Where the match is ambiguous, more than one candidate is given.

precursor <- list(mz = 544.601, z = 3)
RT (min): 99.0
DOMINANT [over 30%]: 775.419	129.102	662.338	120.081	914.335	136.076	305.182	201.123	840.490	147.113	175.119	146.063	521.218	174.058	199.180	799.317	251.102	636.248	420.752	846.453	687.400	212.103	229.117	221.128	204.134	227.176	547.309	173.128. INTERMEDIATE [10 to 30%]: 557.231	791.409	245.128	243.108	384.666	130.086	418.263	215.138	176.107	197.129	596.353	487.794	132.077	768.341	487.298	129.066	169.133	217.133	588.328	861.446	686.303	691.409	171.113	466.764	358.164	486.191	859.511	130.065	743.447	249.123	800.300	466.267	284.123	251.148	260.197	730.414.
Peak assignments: 129.102 is y1-H2O, 130.086 is y1-NH3, 147.113 is y1, 201.123 is y4-NH3++, 204.134 is y2, 243.108 is b2, 305.182 is y3, 418.263 is y4, 486.191 is b4, 547.309 is y5, 557.231 is b5, 662.338 is y6, 775.419 is y7, 846.453 is y8
Possible peptides: {"NQQDAQTAIDEITGK": "99%"}
Mods: none; Monoisotopic mass: 1630.7798 Da; Matched intensity: 31%; Cleavages seen: 11 of 14; Stretches of unproven order: N1-Q2, Q3-D4, Q6-T7

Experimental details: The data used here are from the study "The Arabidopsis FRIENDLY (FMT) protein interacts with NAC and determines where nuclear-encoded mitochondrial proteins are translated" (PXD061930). Sample: Arabidopsis thaliana. Recorded for this sample: material: seedlings; time: 8 days growth, 6 h biotin labelling; medium: liquid medium; extract: streptavidin-purified biotinylated proteins, on-bead trypsin digest. Proteins were subjected to digestion with trypsin. Spectrometer: Q Exactive Plus.